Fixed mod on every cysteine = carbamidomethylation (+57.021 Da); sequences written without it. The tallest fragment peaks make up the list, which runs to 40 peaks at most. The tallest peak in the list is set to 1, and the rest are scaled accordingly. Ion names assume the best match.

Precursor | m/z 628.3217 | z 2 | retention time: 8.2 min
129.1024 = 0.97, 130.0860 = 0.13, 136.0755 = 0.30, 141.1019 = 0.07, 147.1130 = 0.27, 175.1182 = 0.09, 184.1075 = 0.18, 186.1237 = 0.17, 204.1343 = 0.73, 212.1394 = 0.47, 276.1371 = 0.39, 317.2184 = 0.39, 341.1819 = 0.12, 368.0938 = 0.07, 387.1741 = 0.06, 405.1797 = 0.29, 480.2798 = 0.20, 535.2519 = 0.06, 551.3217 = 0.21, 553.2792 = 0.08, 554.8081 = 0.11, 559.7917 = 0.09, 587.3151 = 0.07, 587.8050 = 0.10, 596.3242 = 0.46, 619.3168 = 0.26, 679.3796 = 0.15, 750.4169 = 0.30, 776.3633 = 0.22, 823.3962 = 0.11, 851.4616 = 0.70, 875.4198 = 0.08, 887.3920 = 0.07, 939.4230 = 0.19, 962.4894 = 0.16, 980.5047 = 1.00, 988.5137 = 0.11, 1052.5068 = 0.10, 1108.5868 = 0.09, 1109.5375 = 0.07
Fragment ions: 980.5047 [y9] | 129.1024 [y1-H2O] | 204.1343 [y2] | 851.4616 [y8] | 212.1394 [b2-CH4SO] | 596.3242 [precursor-CH4SO 2+] | 317.2184 [y3] | 276.1371 [b2] | 136.0755 [immonium Y] | 750.4169 [y7] | 405.1797 [b3] | 147.1130 [y1] | 619.3168 [precursor-H2O 2+] | 776.3633 [b7] | 551.3217 [y5] | 480.2798 [y4] | 939.4230 [b8] | 186.1237 [y2-H2O] | 962.4894 [y9-H2O] | 679.3796 [y6] | 130.0860 [y1-NH3] | 341.1819 [b3-CH4SO] | 554.8081 [y10 2+] | 988.5137 [b9-CH4SO] | 1052.5068 [b9] | 1108.5868 [y10] | 875.4198 [b8-CH4SO] | 1109.5375 [b10] | 387.1741 [b3-H2O]
Interpretation: M[+15.9949]KETAQAYLGK, firm
Formula: C54H90N14O18S; Calculated mass: 1254.6278 Da; Error: +0.8 ppm; Share of listed intensity explained: 90%; Cleavages seen: 10 of 10; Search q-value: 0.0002; Species: Stylophora pistillata; Observed mass: 1254.629 Da

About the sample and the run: Species sampled: Stylophora pistillata. Sample details: material: whole body tissue; treatment: seawater pCO2 ~940 ppm; time: 62 days; medium: seawater at 28 C; method: Q Exactive HF, label-free. Digestion: trypsin. The experiment used HCD for fragmentation.